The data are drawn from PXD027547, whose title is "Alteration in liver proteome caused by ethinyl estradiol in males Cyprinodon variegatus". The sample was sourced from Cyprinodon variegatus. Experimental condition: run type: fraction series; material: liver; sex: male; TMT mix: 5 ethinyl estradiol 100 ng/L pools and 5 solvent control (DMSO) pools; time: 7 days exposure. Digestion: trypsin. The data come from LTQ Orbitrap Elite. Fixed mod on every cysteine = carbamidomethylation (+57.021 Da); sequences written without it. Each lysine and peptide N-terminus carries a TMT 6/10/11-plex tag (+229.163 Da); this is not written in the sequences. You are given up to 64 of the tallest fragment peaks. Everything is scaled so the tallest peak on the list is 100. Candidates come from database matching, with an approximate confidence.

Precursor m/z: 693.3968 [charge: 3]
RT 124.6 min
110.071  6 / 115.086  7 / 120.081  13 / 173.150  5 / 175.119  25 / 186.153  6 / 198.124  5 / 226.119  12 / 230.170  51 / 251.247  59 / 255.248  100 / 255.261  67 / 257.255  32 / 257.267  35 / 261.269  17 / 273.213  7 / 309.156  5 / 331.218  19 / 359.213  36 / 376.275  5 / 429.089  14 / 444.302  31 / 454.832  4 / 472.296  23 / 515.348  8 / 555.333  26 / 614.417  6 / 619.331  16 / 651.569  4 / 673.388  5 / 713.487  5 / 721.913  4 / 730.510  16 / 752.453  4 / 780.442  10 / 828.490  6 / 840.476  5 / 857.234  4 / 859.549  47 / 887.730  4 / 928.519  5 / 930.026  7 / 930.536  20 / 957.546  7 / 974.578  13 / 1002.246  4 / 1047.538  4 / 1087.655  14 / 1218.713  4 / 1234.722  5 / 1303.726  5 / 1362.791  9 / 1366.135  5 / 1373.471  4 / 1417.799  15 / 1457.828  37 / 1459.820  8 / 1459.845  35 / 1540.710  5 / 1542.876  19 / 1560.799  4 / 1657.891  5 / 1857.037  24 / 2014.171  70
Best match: EIM[+15.9949]PQFLDEVVKR
Match confidence: 0.99
Modifications: oxidation on M3
Chemical formula: C88[13C]8H158N20[15N]2O26S
Share of listed intensity explained: 41%
Bonds covered: 10 of 12
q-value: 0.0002
Fragment ions: 175.119 y1 +R, 730.510 y4 +VVK, 859.549 y5 +E, 974.578 y6 +D, 1087.655 y7 +L, 1234.722 y8 +F, 1362.791 y9 +Q, 1459.845 y10 +P, 359.213 b1 +E, 472.296 b2 +I, 619.331 b3 +M[+15.9949], 515.348 y2-NH3, 614.417 y3-NH3, 713.487 y4-NH3, 957.546 y6-NH3, 673.388 y9-NH3++, 721.913 y10-NH3++, 1542.876 y11-CH4SO, 555.333 b3-CH4SO, 780.442 b5-CH4SO, 331.218 a1, 444.302 a2, 120.081 immonium F, 230.170 whole tag